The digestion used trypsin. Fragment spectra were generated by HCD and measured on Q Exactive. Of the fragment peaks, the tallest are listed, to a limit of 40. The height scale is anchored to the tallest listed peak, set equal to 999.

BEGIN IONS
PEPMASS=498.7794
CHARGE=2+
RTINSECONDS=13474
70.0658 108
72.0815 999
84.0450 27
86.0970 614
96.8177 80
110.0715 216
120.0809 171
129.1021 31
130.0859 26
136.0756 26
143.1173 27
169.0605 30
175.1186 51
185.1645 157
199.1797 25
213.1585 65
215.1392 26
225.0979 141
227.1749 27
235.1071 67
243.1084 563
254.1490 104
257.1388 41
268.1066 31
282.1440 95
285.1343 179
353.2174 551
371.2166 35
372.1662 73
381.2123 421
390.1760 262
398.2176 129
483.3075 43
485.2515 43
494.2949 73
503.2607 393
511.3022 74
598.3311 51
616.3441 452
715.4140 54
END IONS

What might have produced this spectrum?
(pyro)-QGLVLLFHS
Probability: 99%

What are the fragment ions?
72.0815 (imm. V), 84.0450 (a1), 86.0970 (imm. L/I), 110.0715 (imm. H), 120.0809 (imm. F), 169.0605 (b2), 185.1645 (internal LV-CO), 199.1797 (internal LL-CO), 213.1585 (internal LV), 225.0979 (y2-H2O), 227.1749 (internal LL), 243.1084 (y2), 254.1490 (a3), 257.1388 (internal FH-CO), 282.1440 (b3), 285.1343 (internal FH), 353.2174 (a4), 372.1662 (y3-H2O), 381.2123 (b4), 390.1760 (y3), 398.2176 (internal LFH), 485.2515 (y4-H2O), 494.2949 (b5), 503.2607 (y4), 511.3022 (internal LLFH), 598.3311 (y5-H2O), 616.3441 (y5), 715.4140 (y6)

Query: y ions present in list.
y2, y3, y4, y5 and y6.

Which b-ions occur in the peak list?
b2, b3, b4 and b5.